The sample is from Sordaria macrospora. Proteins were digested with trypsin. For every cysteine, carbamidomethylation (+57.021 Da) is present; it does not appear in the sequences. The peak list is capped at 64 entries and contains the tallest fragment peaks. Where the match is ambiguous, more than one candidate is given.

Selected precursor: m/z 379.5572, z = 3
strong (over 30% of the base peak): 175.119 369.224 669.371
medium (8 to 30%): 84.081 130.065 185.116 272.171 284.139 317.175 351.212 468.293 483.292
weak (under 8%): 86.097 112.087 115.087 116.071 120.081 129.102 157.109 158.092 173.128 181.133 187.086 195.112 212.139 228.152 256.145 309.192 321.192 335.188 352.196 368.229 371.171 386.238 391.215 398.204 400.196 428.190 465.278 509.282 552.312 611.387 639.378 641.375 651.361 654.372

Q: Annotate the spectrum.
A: 175.119 (y1 +R) | 272.171 (y2 +P) | 369.224 (y3 +P) | 185.116 (y3^2+) | 468.293 (y4 +V) | 654.372 (y5 +W) | 386.238 (b4) | 483.292 (b5 +P) | 669.371 (b6 +W) | 335.188 (b6^2+) | 157.109 (y1-H2O) | 158.092 (y1-NH3) | 351.212 (y3-H2O) | 352.196 (y3-NH3) | 368.229 (b4-H2O) | 465.278 (b5-H2O) | 651.361 (b6-H2O) | 641.375 (a6) | 195.112 (int. PP) | 256.145 (int. PW-CO) | 284.139 (int. PW) | 371.171 (int. SPW) | 428.190 (int. GSPW) | 84.081 (imm K-NH3) | 86.097 (imm L/I) | 112.087 (imm R-NH3)

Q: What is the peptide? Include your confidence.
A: KLGSPWVPPR
How sure: 0.99

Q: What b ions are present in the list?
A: b4, b5 and b6.

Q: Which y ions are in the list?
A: y1, y2, y3, y4 and y5.

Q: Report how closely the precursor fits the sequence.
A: Error -0.4 ppm vs. calculated m/z 379.5573.

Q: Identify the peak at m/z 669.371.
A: The ion b6 gives the peak at m/z 669.371; it corresponds to the first 6 residues (KLGSPW), charge 1+.